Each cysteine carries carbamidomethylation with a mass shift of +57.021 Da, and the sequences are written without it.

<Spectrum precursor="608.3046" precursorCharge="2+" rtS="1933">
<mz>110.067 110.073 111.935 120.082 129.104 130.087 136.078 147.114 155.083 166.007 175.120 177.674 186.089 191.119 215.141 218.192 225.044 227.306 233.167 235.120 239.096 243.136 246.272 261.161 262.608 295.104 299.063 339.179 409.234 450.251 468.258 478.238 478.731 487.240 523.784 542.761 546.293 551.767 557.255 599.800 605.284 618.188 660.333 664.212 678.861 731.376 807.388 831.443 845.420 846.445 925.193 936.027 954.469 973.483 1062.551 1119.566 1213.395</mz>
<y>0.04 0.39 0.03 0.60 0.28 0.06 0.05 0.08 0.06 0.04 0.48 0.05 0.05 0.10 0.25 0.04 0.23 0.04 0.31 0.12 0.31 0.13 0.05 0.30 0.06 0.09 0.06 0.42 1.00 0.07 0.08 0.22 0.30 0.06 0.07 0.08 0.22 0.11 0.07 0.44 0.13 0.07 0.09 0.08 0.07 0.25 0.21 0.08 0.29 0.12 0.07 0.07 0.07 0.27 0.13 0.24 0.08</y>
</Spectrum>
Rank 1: LEQNANHPHR
P(correct): 99%
Mods: none; Elemental formula: C50H78N20O16; Precursor error: +3.4 ppm; Explained intensity: 49%; Bond coverage: 8 of 9; Measured neutral mass: 1214.595 Da; Order not fixed by the main ion series: P8-H9
Fragment matches: 409.234 is y3; 175.120 is y1; 599.800 is parent-17^2; 110.073 is H immonium; 478.731 is y8-17^2; 845.420 is y7; 973.483 is y8; 215.141 is a2; 731.376 is y6; 546.293 is y4; 807.388 is b7; 243.136 is b2; 235.120 is internal-HP; 551.767 is y9^2; 660.333 is y5; 542.761 is y9-18^2; 487.240 is y8^2; 186.089 is internal-NA

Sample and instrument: Organism: Homo sapiens. The fragmentation method was HCD.